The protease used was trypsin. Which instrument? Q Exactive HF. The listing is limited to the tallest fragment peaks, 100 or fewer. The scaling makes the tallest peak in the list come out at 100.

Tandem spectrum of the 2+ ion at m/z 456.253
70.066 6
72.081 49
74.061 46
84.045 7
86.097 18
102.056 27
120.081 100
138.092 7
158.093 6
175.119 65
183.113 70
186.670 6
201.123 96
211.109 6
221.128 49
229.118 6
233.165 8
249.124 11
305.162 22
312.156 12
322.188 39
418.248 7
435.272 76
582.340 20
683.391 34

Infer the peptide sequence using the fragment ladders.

Neutral precursor mass: 910.491 Da, from m/z 456.253 at charge 2+.

y ladder, starting at 19.018 for water plus a proton, read from the C-terminus:
y1 175.119: +156.101 = R
y2 322.188: +147.069 = F
y3 435.272: +113.084 = L/I
y4 582.340: +147.068 = F
y5 683.391: +101.051 = T
From the last y ion to the intact peptide (MH+): 228.11 = tentatively D + L/I, or E + V, or M + P, order unknown

So far the sequence reads {228.11}TFLFR, with masses in place of the unread parts. L is written for L/I.

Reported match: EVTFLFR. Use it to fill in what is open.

228.11 Da is EV, whose residues add up to 228.111.
Total: 910.491 Da calculated, 910.491 Da from the precursor.

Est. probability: 0.99
Fragment matches:
  72.081 imm(V)
  74.061 imm(T)
  84.045 imm(E-H2O)
  86.097 imm(L/I)
  102.056 a1
  120.081 imm(F)
  158.093 y1-NH3
  175.119 y1
  201.123 a2
  211.109 b2-H2O
  221.128 internal TF-CO
  229.118 b2
  249.124 internal TF
  305.162 y2-NH3
  312.156 b3-H2O
  322.188 y2
  418.248 y3-NH3
  435.272 y3
  582.340 y4
  683.391 y5